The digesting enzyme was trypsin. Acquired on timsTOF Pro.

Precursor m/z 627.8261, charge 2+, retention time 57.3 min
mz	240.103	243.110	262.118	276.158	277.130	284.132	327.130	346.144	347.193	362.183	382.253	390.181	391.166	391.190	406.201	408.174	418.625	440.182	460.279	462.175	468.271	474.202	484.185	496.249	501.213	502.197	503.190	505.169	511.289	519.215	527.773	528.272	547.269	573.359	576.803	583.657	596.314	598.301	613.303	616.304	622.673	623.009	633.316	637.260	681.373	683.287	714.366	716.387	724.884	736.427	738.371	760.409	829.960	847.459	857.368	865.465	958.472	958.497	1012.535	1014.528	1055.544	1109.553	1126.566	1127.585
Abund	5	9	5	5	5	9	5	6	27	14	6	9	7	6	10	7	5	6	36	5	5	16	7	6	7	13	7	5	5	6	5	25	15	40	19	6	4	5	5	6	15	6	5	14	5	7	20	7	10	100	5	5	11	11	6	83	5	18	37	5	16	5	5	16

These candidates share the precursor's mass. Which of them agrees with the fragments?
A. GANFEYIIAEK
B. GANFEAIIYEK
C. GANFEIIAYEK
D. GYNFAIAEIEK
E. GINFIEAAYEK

A
Matched b and y ions: 11 for A, 8 for B, 8 for C, 1 for D and 1 for E.

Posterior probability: 0.99
Explained peaks: {"243.110": "b3", "262.118": "internal NF", "276.158": "y2", "347.193": "y3", "362.183": "a4", "390.181": "b4", "406.201": "internal EYI", "440.182": "internal FEY", "460.279": "y4", "501.213": "b5-H2O", "502.197": "b5-NH3", "519.215": "b5", "573.359": "y5", "736.427": "y6", "847.459": "y7-H2O", "865.465": "y7", "1012.535": "y8", "1109.553": "y9-NH3", "1126.566": "y9"}